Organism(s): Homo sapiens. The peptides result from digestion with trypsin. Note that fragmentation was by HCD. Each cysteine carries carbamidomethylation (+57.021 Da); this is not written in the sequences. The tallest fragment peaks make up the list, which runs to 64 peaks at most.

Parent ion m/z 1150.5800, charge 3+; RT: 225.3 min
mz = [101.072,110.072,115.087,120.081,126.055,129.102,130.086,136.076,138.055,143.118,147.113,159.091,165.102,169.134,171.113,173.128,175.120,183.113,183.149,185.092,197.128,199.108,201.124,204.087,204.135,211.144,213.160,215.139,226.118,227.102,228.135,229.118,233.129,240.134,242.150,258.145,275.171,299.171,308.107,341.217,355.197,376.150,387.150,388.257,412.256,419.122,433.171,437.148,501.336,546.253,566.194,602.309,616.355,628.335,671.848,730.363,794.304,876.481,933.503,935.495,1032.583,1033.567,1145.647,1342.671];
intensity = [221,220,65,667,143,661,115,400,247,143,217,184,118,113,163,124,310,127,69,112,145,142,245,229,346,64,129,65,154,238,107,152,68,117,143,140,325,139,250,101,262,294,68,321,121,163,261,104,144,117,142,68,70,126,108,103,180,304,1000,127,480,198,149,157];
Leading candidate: FCEELDPEKPSDSLSASLGLQLVGPYDILAGK with an M+1 precursor, probability 0.90
Mods: only the fixed ones
Chemical formula: C153H242N36O52S
Bond coverage: 13 of 31
Organism: Homo sapiens
Measured neutral mass: 3448.718 Da (M+1 peak)
Residues whose order the peaks leave open: F1-C2, L5-D6, P7-Q21, P25-D27
Peak assignments:
101.072 imm(Q)
120.081 imm(F)
129.102 y1-H2O
130.086 y1-NH3
136.076 imm(Y)
143.118 int(LG-CO)
147.113 y1
171.113 int(LG)
173.128 int(SL-CO)
183.113 int(SL-H2O)
185.092 int(PS)
199.108 int(PE-CO)
201.124 int(SL)
204.135 y2
213.160 int(LV)
227.102 int(PE)
229.118 int(LD)
242.150 int(LQ)
258.145 y3-NH3
275.171 y3
299.171 int(GLQ)
308.107 b2
341.217 int(QLV)
355.197 int(PEK)
376.150 int(PYD)
387.150 int(PSDS)
388.257 y4
412.256 int(LGLQ)
419.122 int(CEE)
433.171 int(GPYD)
437.148 b3
501.336 y5
566.194 b4
794.304 b6
876.481 y8
933.503 y9
1032.583 y10
1145.647 y11